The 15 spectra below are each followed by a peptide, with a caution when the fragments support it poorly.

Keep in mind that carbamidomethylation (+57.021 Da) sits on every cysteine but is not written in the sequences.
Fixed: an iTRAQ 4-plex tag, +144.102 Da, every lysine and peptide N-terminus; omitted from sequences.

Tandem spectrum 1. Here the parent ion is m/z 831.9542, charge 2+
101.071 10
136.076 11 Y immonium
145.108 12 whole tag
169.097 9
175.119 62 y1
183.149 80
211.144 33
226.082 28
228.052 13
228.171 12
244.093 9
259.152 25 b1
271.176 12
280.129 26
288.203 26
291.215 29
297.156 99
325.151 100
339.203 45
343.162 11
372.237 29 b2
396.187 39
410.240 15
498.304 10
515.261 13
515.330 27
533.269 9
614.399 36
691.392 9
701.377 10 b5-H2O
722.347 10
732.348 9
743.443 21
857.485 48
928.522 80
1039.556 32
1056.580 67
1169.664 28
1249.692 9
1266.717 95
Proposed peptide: NLPSYPGPNKMR isolated at M+1
Assignment confidence: 20%
Lower-ranked matches: AEMQQILQGLDK isolated at M+1, 15%; AEMQQILQ[+0.9840]GLDK, 5%; something else, 60%

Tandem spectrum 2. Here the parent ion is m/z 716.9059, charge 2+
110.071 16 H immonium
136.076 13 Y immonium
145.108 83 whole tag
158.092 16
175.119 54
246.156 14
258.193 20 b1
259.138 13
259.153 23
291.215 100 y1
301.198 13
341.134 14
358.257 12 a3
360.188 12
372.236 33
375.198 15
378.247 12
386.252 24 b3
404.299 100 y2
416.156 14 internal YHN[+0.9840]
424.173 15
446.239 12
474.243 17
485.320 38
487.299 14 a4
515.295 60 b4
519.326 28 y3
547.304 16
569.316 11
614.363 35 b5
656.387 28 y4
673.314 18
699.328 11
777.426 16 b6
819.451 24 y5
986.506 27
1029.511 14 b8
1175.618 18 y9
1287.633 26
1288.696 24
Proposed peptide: IGAEVYHN[+0.9840]LK
Assignment confidence: 99%
Error: +0.5 ppm
Intensity explained: 59%

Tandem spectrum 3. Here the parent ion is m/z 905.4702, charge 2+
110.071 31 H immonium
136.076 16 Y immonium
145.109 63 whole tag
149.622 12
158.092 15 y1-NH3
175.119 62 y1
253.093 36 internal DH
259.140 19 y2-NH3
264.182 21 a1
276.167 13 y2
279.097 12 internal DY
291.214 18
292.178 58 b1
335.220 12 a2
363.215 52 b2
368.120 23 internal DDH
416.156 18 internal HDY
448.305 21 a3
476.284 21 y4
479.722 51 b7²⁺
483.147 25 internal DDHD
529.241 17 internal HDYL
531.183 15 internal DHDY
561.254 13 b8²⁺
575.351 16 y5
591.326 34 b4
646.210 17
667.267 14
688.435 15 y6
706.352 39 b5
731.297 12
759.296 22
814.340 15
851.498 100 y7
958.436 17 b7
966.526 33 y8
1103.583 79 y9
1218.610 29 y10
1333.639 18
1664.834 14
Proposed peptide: FAIDDHDYLVSLTR isolated at M+1
Assignment confidence: 99%
Intensity explained: 87%
Source protein: Phosphatidylinositol 5-phosphate 4-kinase type-2 gamma (Pip4k2c, Q91XU3)
Organism: Mus musculus

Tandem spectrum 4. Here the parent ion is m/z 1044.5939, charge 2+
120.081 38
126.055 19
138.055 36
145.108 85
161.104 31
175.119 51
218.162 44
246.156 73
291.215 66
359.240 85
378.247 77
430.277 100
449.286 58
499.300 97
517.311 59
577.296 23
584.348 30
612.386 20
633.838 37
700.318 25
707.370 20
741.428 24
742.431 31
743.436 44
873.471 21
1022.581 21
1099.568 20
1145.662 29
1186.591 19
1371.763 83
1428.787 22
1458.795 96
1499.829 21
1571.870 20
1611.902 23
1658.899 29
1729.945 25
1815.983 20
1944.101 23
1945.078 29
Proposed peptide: unidentified

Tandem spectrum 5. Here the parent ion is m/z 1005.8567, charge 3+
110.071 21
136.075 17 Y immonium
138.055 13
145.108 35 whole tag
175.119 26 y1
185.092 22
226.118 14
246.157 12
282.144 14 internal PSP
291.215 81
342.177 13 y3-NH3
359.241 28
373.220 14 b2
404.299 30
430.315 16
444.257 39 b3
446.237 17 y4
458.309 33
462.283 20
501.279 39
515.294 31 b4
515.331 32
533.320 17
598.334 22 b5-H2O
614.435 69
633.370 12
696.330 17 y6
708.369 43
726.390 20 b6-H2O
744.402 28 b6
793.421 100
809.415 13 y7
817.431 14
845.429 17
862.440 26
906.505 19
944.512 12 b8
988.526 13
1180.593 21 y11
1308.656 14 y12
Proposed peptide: DLAATQISPSPPSPSIQGQSVLSYSPSR isolated at M+1
Assignment confidence: 90%
Intensity explained: 34%
Source protein: Transmembrane protein 209 (Tmem209, Q8BRG8)
Organism: Mus musculus

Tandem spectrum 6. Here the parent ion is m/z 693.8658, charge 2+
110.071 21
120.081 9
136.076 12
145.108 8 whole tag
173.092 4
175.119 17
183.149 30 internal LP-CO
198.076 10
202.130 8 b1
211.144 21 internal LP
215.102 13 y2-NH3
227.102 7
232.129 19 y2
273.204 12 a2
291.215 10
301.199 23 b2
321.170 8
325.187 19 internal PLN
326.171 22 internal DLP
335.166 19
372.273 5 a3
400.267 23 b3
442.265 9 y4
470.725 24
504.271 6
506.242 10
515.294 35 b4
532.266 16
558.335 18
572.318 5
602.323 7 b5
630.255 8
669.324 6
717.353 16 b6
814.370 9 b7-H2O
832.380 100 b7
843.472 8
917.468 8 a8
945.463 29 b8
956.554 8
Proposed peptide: GVVDSDDLPLNV
Assignment confidence: 99%
Error: +0.7 ppm
Intensity explained: 65%
Source protein: Endoplasmin (Hsp90b1, P08113)
Organism: Mus musculus

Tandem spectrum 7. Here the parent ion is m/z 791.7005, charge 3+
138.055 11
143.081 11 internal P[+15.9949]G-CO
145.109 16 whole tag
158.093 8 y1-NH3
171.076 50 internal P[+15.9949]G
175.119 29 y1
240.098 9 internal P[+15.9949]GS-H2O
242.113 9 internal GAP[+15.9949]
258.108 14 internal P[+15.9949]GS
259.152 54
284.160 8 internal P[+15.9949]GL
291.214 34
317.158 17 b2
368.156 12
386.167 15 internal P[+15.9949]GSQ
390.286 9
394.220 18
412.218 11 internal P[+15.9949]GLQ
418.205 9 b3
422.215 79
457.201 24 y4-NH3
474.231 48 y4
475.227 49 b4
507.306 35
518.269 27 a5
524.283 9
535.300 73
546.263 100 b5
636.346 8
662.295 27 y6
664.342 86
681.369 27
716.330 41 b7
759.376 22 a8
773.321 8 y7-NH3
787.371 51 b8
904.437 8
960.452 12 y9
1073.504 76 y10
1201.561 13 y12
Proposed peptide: GDTGAP[+15.9949]GAP[+15.9949]GSQGAP[+15.9949]GLQGMP[+15.9949]GER
Assignment confidence: 75%
Lower-ranked matches: something else, 25%

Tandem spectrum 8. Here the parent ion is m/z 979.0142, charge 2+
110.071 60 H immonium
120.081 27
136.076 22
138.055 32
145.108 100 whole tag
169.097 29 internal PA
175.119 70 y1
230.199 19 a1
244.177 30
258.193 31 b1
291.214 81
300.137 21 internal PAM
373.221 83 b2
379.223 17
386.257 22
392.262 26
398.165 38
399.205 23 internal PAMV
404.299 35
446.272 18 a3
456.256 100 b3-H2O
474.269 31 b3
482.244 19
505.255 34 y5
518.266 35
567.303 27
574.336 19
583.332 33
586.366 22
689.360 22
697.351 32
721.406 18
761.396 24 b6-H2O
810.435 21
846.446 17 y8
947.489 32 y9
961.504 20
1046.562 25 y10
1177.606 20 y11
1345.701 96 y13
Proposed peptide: LDTHPAMVTVLEMGAAR isolated at M+1
Assignment confidence: 99%
Intensity explained: 58%
Source protein: Heat shock protein 75 kDa, mitochondrial (Trap1, Q9CQN1)
Organism: Mus musculus

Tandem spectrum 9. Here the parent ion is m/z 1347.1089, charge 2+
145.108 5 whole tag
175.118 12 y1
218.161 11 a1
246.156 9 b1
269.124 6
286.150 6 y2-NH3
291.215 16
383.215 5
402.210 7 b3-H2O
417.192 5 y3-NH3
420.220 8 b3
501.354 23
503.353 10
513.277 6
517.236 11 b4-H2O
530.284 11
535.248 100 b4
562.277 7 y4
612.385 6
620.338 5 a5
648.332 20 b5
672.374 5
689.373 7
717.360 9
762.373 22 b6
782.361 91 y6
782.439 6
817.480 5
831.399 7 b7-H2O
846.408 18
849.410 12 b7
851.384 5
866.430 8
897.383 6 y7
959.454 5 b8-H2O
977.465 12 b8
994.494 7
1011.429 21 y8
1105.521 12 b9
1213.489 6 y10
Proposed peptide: TSSDLNSQQVLYSDNN[+0.9840]GYQMQR
Assignment confidence: 99%
Error: -4.6 ppm
Intensity explained: 73%
Source protein: Epididymis-specific alpha-mannosidase (Man2b2, O54782)
Organism: Mus musculus

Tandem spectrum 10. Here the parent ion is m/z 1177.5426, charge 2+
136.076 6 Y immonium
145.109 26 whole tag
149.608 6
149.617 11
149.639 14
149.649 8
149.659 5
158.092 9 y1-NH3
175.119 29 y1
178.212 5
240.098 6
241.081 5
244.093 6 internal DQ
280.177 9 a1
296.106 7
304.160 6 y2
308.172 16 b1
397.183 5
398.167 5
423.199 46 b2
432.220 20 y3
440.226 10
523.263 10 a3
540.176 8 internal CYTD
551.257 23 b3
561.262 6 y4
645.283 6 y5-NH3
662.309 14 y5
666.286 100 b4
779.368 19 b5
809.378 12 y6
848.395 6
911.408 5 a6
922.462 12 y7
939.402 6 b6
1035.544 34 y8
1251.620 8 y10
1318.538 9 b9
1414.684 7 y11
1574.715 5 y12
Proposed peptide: YDQDLCYTDILFTEQER isolated at M+1
Assignment confidence: 99%
Intensity explained: 83%
Source protein: 116 kDa U5 small nuclear ribonucleoprotein component (Eftud2, O08810)
Organism: Mus musculus

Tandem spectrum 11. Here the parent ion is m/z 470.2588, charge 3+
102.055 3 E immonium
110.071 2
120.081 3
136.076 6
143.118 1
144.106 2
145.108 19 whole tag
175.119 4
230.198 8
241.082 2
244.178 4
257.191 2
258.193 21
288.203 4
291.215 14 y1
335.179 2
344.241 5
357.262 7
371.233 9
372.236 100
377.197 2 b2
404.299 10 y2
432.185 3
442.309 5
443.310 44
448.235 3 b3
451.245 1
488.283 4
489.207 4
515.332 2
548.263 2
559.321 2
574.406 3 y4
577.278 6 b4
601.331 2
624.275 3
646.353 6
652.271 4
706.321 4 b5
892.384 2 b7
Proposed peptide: MTAEEEGLLK
Assignment confidence: 90%
Error: +1.6 ppm
Intensity explained: 20%
Source protein: L-lactate dehydrogenase C chain (Ldhc, P00342)
Organism: Mus musculus

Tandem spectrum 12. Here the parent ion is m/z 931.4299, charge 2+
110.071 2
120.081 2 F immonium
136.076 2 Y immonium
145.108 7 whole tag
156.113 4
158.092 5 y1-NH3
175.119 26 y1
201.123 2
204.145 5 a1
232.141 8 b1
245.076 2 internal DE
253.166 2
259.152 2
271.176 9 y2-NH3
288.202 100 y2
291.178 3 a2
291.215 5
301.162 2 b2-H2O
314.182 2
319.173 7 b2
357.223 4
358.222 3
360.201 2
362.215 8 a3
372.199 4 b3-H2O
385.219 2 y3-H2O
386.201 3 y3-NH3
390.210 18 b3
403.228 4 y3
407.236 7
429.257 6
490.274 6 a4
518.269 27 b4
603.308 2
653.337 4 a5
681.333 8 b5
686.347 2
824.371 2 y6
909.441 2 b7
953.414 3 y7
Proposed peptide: SSAQYIDENCFN[+0.9840]LR
Assignment confidence: 99%
Error: +1.0 ppm
Intensity explained: 85%
Source protein: Tektin-5 (Tekt5, G5E8A8)
Organism: Mus musculus

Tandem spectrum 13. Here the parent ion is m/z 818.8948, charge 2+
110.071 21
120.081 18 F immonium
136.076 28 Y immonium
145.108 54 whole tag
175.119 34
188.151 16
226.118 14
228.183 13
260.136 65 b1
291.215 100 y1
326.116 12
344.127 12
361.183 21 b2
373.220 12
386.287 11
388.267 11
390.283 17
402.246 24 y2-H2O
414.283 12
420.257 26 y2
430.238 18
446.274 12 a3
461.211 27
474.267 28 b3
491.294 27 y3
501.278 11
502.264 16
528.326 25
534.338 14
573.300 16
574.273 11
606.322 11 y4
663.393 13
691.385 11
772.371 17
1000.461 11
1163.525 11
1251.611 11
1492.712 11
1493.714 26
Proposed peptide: DTLYFMDDAEK isolated at M+1
Assignment confidence: 99%
Intensity explained: 49%
Source protein: Long-chain fatty acid transport protein 2 (Slc27a2, O35488)
Organism: Mus musculus

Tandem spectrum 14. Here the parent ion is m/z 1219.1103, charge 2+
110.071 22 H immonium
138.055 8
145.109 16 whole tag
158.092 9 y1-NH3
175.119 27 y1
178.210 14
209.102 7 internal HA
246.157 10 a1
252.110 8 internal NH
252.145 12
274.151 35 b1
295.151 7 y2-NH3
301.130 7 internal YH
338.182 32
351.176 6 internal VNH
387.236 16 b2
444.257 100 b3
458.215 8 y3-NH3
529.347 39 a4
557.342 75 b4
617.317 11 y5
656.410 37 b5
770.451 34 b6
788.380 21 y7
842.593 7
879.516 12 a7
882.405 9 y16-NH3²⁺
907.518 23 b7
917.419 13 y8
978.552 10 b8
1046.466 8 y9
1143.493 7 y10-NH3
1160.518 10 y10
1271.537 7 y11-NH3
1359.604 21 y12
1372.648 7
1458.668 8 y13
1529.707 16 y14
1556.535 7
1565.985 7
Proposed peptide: ELGLVNHAVAQNEEGNAAYHR isolated at M+1
Assignment confidence: 99%
Intensity explained: 87%
Source protein: Enoyl-CoA hydratase domain-containing protein 2, mitochondrial (Echdc2, Q3TLP5)
Organism: Mus musculus

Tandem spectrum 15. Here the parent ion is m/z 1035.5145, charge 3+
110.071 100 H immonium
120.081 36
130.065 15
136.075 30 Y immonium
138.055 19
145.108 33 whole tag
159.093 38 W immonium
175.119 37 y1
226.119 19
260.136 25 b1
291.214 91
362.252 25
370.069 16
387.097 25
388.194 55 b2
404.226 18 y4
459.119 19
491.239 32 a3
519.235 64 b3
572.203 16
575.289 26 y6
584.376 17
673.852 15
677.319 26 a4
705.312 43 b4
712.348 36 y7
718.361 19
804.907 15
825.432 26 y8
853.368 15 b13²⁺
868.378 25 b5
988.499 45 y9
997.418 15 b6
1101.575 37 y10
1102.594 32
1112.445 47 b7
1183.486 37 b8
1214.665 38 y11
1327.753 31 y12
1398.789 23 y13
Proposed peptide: DQMWYEDALASNHAIILYLHGNAGTR isolated at M+1
Assignment confidence: 99%
Intensity explained: 70%
Source protein: Lysophosphatidylserine lipase ABHD12 (Abhd12, Q99LR1)
Organism: Mus musculus

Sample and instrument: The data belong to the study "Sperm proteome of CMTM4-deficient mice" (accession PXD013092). organism=Mus musculus. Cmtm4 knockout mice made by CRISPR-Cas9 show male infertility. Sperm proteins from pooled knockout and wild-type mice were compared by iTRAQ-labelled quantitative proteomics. Sample conditions: material: sperm; itraq mix: Cmtm4 knockout and wild type. For digestion, trypsin was used. Spectra from Q Exactive.